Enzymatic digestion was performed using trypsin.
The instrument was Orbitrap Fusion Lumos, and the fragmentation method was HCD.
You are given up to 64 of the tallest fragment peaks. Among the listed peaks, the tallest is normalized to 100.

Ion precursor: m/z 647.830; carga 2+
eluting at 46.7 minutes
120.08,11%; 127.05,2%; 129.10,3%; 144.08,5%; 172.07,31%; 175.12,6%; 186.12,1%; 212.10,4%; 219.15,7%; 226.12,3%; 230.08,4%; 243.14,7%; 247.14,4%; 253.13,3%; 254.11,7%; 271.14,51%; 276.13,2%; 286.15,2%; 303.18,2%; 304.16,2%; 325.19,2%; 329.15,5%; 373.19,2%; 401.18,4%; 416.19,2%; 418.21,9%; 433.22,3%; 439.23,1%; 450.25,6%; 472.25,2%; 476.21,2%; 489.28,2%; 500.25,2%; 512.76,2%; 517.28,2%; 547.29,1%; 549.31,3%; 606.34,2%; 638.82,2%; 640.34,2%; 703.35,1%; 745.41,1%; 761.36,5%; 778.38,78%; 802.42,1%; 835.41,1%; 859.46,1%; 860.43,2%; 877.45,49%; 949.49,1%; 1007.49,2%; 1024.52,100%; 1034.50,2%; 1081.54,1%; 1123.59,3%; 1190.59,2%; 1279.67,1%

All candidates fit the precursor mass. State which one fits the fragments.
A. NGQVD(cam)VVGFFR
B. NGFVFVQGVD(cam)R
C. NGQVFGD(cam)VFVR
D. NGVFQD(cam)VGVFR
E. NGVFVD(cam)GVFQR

Answer: E (NGVFVD(cam)GVFQR).

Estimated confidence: fairly confident, 90%
Peak annotations: 120.08 immonium F; 144.08 a2; 172.07 b2; 175.12 y1; 219.15 internal-VF-CO; 230.08 internal-D(cam)G; 243.14 a3; 247.14 internal-VF; 253.13 b3-H2O; 254.11 b3-NH3; 271.14 b3; 276.13 internal-FQ; 286.15 y2-NH3; 303.18 y2; 304.16 internal-GVF; 329.15 internal-VD(cam)G; 401.18 b4-NH3; 418.21 b4; 433.22 y3-NH3; 439.23 y7²⁺; 450.25 y3; 476.21 internal-FVD(cam)G; 489.28 a5; 500.25 b5-NH3; 512.76 y8²⁺; 517.28 b5; 549.31 y4; 606.34 y5; 638.82 parent-H2O²⁺; 761.36 y6-NH3; 778.38 y6; 860.43 y7-NH3; 877.45 y7; 1007.49 y8-NH3; 1024.52 y8; 1123.59 y9